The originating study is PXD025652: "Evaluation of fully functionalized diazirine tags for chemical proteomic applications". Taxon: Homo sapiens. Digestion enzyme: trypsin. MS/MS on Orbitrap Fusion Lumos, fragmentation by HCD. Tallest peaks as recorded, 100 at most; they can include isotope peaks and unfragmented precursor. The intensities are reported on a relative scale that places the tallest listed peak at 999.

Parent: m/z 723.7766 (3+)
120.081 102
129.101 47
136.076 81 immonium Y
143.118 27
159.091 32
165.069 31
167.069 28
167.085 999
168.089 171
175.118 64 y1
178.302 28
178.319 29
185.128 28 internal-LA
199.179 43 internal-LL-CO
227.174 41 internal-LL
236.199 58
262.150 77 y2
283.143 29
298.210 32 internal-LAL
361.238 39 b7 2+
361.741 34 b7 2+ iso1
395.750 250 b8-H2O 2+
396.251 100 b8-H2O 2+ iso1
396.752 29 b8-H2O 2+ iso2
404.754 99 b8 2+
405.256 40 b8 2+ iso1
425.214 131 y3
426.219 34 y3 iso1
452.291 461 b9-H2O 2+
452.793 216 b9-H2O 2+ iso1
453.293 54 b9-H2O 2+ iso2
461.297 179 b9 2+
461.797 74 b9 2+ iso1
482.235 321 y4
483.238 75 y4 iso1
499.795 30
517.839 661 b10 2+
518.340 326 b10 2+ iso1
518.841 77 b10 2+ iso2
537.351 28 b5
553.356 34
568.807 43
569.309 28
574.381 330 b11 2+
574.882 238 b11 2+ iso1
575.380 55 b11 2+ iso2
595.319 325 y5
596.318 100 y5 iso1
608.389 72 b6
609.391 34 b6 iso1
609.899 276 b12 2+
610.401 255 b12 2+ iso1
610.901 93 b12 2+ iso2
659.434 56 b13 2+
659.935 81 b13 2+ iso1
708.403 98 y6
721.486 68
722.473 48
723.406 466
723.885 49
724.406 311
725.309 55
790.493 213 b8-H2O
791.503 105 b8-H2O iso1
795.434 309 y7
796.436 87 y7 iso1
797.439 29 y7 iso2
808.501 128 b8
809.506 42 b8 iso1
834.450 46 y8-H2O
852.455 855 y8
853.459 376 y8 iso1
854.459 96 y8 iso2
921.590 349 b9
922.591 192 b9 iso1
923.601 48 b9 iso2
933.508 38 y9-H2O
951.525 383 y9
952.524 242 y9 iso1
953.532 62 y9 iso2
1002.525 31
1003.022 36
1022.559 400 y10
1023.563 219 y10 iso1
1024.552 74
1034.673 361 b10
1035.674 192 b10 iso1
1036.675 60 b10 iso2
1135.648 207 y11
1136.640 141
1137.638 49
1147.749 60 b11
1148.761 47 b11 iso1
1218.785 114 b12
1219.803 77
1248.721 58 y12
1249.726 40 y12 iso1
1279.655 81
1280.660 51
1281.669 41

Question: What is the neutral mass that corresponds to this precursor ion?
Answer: M = (m/z − 1.00728) × 3 = 2168.308 Da.

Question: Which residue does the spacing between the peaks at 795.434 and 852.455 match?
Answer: They sit 57.021 apart, and that matches glycine (G) (residue mass 57.021).

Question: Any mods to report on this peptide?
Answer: No reportable modification.

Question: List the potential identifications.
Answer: RAPVLALSLLLAVGSLIGYSR - 0.99

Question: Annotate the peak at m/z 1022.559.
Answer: The ion at m/z 1022.559 is y10, corresponding to the last 10 residues (AVGSLIGYSR), charge 1+.

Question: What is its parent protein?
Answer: Sugar phosphate exchanger 3 (SLC37A3, Q8NCC5), residues 356 to 376.

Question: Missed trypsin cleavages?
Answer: Uncut after R1; total 1.

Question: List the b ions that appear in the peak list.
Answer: b5, b6, b7, b8, b9, b10, b11, b12 and b13.